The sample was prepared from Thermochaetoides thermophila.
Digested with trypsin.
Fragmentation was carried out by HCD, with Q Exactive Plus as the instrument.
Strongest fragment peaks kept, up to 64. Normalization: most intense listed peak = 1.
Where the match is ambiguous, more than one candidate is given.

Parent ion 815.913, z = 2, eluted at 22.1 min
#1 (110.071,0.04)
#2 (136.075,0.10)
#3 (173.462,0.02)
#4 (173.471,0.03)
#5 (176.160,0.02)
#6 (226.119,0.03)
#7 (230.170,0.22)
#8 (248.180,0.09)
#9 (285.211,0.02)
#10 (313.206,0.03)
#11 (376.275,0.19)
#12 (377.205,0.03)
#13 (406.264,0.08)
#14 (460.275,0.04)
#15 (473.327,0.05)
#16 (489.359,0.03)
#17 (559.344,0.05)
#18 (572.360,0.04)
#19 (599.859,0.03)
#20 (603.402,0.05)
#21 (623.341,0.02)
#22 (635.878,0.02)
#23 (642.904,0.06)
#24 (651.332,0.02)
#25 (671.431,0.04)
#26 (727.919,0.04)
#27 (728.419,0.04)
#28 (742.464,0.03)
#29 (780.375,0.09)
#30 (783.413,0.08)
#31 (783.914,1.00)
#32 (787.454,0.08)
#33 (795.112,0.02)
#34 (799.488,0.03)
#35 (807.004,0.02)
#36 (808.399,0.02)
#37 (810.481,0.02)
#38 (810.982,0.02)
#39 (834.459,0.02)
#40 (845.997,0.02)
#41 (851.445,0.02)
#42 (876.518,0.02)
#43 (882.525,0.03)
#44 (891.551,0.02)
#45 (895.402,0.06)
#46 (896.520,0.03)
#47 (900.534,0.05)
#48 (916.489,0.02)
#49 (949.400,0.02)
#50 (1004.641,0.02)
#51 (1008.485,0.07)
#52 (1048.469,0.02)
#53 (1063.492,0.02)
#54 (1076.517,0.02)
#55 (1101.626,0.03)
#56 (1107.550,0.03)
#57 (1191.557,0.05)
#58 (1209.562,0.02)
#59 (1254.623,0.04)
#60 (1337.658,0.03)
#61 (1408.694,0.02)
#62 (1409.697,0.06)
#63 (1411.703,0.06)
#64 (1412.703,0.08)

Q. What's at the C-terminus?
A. Lysine, symbol K.

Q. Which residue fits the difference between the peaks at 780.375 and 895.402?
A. The gap amounts to 115.027; the matching residue is aspartate (D) at residue mass 115.027.

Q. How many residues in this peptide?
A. 9 residues long.

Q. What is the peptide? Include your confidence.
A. [TMT6plex]-M[Oxidation]FVLDEC[Carbamidomethyl]DK[TMT6plex], 0.99

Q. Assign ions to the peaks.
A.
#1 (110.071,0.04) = none
#2 (136.075,0.10) = none
#3 (173.462,0.02) = none
#4 (173.471,0.03) = none
#5 (176.160,0.02) = none
#6 (226.119,0.03) = none
#7 (230.170,0.22) = whole tag
#8 (248.180,0.09) = none
#9 (285.211,0.02) = none
#10 (313.206,0.03) = none
#11 (376.275,0.19) = y1
#12 (377.205,0.03) = b1
#13 (406.264,0.08) = none
#14 (460.275,0.04) = b2-CH4SO
#15 (473.327,0.05) = none
#16 (489.359,0.03) = none
#17 (559.344,0.05) = b3-CH4SO
#18 (572.360,0.04) = none
#19 (599.859,0.03) = none
#20 (603.402,0.05) = none
#21 (623.341,0.02) = b3
#22 (635.878,0.02) = none
#23 (642.904,0.06) = none
#24 (651.332,0.02) = y3
#25 (671.431,0.04) = none
#26 (727.919,0.04) = none
#27 (728.419,0.04) = none
#28 (742.464,0.03) = none
#29 (780.375,0.09) = y4
#30 (783.413,0.08) = none
#31 (783.914,1.00) = precursor-CH4SO++
#32 (787.454,0.08) = b5-CH4SO
#33 (795.112,0.02) = none
#34 (799.488,0.03) = none
#35 (807.004,0.02) = none
#36 (808.399,0.02) = none
#37 (810.481,0.02) = none
#38 (810.982,0.02) = none
#39 (834.459,0.02) = none
#40 (845.997,0.02) = none
#41 (851.445,0.02) = b5
#42 (876.518,0.02) = none
#43 (882.525,0.03) = none
#44 (891.551,0.02) = none
#45 (895.402,0.06) = y5
#46 (896.520,0.03) = none
#47 (900.534,0.05) = none
#48 (916.489,0.02) = none
#49 (949.400,0.02) = none
#50 (1004.641,0.02) = none
#51 (1008.485,0.07) = y6
#52 (1048.469,0.02) = none
#53 (1063.492,0.02) = none
#54 (1076.517,0.02) = none
#55 (1101.626,0.03) = none
#56 (1107.550,0.03) = y7
#57 (1191.557,0.05) = b8-CH4SO
#58 (1209.562,0.02) = none
#59 (1254.623,0.04) = y8
#60 (1337.658,0.03) = none
#61 (1408.694,0.02) = none
#62 (1409.697,0.06) = none
#63 (1411.703,0.06) = none
#64 (1412.703,0.08) = none

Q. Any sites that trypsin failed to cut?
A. Missed cleavages: none.